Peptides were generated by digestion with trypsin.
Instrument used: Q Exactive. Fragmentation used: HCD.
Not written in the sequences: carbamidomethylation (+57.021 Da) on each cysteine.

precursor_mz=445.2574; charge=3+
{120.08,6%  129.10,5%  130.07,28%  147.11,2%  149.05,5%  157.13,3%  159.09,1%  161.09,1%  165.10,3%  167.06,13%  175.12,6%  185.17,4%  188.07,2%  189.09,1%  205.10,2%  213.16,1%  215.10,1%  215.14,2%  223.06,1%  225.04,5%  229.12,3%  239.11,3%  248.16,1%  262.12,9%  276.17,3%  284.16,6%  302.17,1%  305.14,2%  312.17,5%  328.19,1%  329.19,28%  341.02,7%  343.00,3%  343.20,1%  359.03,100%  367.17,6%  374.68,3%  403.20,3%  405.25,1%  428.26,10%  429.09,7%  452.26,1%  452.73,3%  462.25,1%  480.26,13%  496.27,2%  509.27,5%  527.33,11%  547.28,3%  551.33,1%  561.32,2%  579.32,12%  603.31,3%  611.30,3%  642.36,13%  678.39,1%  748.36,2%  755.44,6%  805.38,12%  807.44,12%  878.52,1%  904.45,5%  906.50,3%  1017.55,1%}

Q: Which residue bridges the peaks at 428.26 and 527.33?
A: Delta = 99.07; match: valine (V) (residue mass 99.07).

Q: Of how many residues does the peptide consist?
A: The peptide is 12 residues long.

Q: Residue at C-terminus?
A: Residue: arginine (R).

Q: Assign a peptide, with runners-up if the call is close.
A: HTQLVLDVVPGR 99%

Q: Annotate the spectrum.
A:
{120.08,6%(none)  129.10,5%(none)  130.07,28%(none)  147.11,2%(none)  149.05,5%(none)  157.13,3%(none)  159.09,1%(none)  161.09,1%(none)  165.10,3%(y3++)  167.06,13%(none)  175.12,6%(y1+)  185.17,4%(none)  188.07,2%(none)  189.09,1%(none)  205.10,2%(none)  213.16,1%(none)  215.10,1%(none)  215.14,2%(none)  223.06,1%(none)  225.04,5%(none)  229.12,3%(none)  239.11,3%(b2+)  248.16,1%(none)  262.12,9%(none)  276.17,3%(none)  284.16,6%(none)  302.17,1%(none)  305.14,2%(none)  312.17,5%(y3-NH3+)  328.19,1%(int VLD)  329.19,28%(y3+)  341.02,7%(none)  343.00,3%(none)  343.20,1%(int TQL)  359.03,100%(none)  367.17,6%(b3+)  374.68,3%(none)  403.20,3%(none)  405.25,1%(none)  428.26,10%(y4+)  429.09,7%(none)  452.26,1%(a4+)  452.73,3%(none)  462.25,1%(b4-H2O+)  480.26,13%(b4+)  496.27,2%(none)  509.27,5%(none)  527.33,11%(y5+)  547.28,3%(none)  551.33,1%(a5+)  561.32,2%(b5-H2O+)  579.32,12%(b5+)  603.31,3%(none)  611.30,3%(none)  642.36,13%(y6+)  678.39,1%(none)  748.36,2%(none)  755.44,6%(y7+)  805.38,12%(none)  807.44,12%(b7+)  878.52,1%(none)  904.45,5%(none)  906.50,3%(none)  1017.55,1%(none)}

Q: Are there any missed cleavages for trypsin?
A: There are none.

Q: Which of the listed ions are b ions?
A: b2, b3, b4, b5 and b7.

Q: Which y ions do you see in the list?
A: y1, y3, y4, y5, y6 and y7.

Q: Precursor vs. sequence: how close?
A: The error is -0.8 ppm relative to the theoretical m/z of 445.2577.